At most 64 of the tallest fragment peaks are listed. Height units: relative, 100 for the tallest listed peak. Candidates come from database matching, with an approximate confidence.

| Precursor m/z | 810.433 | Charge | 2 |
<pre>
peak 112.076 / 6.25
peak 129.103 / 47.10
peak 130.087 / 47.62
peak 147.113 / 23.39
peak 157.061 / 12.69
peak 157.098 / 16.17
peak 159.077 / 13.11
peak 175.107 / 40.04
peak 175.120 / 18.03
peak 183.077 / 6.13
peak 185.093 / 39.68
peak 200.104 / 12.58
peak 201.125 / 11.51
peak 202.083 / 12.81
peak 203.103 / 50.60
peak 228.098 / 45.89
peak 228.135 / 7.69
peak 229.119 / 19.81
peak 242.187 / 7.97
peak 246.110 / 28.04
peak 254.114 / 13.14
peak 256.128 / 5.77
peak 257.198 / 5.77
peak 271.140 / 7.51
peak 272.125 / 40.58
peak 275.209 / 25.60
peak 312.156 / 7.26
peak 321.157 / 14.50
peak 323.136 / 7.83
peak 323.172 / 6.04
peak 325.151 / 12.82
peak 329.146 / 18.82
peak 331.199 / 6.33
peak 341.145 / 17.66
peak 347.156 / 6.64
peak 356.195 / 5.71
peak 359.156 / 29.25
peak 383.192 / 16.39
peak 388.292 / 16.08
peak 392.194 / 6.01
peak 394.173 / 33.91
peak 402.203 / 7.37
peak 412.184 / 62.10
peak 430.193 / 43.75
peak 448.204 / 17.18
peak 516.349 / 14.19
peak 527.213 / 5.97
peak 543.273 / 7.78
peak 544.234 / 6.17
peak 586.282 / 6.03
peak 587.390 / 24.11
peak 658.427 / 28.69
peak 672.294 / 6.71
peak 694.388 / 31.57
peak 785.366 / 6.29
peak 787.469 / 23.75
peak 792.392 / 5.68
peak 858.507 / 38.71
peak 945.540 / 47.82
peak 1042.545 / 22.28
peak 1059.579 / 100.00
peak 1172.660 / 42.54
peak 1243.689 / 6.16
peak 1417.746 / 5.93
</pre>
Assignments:
- y1 +K, 147.113
- y2 +K, 275.209
- y3 +L, 388.292
- y4 +Q, 516.349
- y5 +A, 587.390
- y6 +A, 658.427
- y7 +E, 787.469
- y8 +A, 858.507
- y9 +S, 945.540
- y10 +N, 1059.579
- y11 +I, 1172.660
- y12 +A, 1243.689
- b2 +TT, 203.103
- b5 +SSA, 448.204
- y1-H2O, 129.103
- y1-NH3, 130.087
- y2-H2O, 257.198
- y10-NH3, 1042.545
- b2-H2O, 185.093
- b3-H2O, 272.125
- b4-H2O, 359.156
- b5-H2O, 430.193
- b6-H2O, 543.273
- a2, 175.107
- internal SA, 159.077
- internal AQ, 200.104
- internal NS, 202.083
- internal SSA-H2O, 228.098
- internal IN, 228.135
- internal LK, 242.187
- internal SSA, 246.110
- internal AAQ, 271.140
- internal TSSA, 347.156
Candidates, best first:
* TTSSAINSAEAAQLKK: 0.99
Mods: none
Chemical formula: C67H118N20O26
Calculated mass: 1618.8526 Da
Matched intensity: 69%
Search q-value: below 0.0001
Species: Neurospora crassa
Measured neutral mass: 1618.851 Da

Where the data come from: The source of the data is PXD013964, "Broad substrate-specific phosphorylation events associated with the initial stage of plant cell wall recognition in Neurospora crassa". Derived from Neurospora crassa. Conditions of this sample: strain: FGSC 2489; genotype: wild type; medium: Vogel's salts, pre-grown on 2% sucrose; treatment: D-xylose; dose: 2 mM; time: 2 minute. Enzyme used for proteolysis: trypsin. Which instrument? Q Exactive.